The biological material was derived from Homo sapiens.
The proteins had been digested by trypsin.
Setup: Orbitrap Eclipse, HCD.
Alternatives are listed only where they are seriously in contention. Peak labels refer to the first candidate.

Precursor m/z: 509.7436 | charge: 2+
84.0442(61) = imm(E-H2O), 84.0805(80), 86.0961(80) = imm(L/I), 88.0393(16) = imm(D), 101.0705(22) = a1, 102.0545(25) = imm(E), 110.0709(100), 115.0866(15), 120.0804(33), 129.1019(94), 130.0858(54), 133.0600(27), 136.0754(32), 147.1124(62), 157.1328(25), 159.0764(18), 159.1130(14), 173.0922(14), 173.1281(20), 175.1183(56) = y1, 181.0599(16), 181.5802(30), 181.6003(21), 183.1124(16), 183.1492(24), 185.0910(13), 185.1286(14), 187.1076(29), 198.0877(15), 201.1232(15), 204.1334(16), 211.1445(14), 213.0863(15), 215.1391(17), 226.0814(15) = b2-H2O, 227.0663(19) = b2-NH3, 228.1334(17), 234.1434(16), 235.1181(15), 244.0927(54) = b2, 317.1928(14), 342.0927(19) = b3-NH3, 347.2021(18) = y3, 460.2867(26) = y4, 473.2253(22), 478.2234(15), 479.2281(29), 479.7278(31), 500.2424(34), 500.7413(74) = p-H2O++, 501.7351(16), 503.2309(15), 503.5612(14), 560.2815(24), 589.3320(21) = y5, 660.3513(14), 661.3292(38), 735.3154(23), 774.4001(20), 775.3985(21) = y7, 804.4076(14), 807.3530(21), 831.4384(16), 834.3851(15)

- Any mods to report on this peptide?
  None.

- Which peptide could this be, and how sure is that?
    QDDAELATR, secure

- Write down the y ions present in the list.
  y1, y3, y4, y5 and y7.